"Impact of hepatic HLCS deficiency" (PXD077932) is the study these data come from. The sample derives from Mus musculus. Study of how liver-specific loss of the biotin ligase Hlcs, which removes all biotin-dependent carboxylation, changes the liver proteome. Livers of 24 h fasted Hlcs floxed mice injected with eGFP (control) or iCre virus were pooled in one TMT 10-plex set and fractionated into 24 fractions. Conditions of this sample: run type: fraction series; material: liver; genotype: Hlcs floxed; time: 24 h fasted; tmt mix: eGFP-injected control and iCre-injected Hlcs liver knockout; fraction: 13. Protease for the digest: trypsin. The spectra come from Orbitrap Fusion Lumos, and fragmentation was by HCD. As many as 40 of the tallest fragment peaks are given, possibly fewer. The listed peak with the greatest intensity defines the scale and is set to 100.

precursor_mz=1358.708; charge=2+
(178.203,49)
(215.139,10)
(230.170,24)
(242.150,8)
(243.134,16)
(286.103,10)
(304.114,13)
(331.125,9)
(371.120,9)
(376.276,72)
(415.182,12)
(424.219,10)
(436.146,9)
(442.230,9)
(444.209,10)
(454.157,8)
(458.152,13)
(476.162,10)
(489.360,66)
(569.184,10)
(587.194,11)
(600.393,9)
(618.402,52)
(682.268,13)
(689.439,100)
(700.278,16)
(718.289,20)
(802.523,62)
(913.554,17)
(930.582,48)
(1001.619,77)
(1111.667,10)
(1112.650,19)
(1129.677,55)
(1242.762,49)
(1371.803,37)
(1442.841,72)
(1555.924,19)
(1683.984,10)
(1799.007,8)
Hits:
1. LEGDSTDLSDQIAELQAQIAELK[TMT6plex] - 0.99
PTMs: a TMT 6/10/11-plex tag on K23
Share of listed intensity explained: 87%
Source protein: Myosin-9 (Myh9, Q8VDD5)
Residues: 1053-1075
Organism: Mus musculus
Precursor neutral mass: 2715.401 Da
Residues whose order the peaks leave open: L1-E2, G3-D4, S5-D7, L8-S9
Interpreted peaks:
215.139  a2+
230.170  intact tag
242.150  internal QI
243.134  b2+
286.103  internal DST-H2O
304.114  internal DST
331.125  internal SDQ
376.276  y1+
415.182  b4+
442.230  internal QIAE
444.209  internal LSDQ
489.360  y2+
600.393  y3-H2O+
618.402  y3+
689.439  y4+
700.278  b7-H2O+
718.289  b7+
802.523  y5+
913.554  y6-NH3+
930.582  y6+
1001.619  y7+
1111.667  y8-H2O+
1112.650  y8-NH3+
1129.677  y8+
1242.762  y9+
1371.803  y10+
1442.841  y11+
1555.924  y12+
1683.984  y13+
1799.007  y14+